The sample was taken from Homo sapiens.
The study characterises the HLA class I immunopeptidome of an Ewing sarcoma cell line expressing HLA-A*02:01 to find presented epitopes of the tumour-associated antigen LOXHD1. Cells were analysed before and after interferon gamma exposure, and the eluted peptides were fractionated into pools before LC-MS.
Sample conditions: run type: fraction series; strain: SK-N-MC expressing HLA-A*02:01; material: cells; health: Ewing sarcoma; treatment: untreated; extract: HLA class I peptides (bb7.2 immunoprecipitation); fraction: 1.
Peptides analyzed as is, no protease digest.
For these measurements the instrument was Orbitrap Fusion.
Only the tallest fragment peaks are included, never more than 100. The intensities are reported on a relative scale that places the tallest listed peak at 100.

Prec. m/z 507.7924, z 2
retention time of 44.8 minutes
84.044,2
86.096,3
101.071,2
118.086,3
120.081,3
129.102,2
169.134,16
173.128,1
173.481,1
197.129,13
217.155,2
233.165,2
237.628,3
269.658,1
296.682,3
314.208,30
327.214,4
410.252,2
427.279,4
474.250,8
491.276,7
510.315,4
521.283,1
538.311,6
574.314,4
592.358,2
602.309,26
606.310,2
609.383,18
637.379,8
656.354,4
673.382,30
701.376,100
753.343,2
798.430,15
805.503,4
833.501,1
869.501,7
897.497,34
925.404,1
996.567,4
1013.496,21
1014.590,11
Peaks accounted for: 118.086 = y1; 217.155 = y2; 314.208 = y3; 327.214 = b3; 474.250 = b4; 237.628 = b4^2; 602.309 = b5; 701.376 = b6; 798.430 = b7; 897.497 = b8; 410.252 = b4-CH4SO; 538.311 = b5-CH4SO; 637.379 = b6-CH4SO; 833.501 = b8-CH4SO; 574.314 = a5; 673.382 = a6; 869.501 = a8; 169.134 = int. VP-CO; 197.129 = int. VP; 84.044 = imm. Q-NH3; 101.071 = imm. Q
Sequence: RVAM(+15.99)QVPVV (0.99)
Formula: C44H79N13O12S | Precursor mass error: +1.0 ppm | Matched intensity: 76% | Bond coverage: 6 of 8 | Protein: ETS-related transcription factor Elf-2 (ELF2, Q15723) | Organism: Homo sapiens | Observed mass: 1013.570 Da | Order taken from the database: R1-A3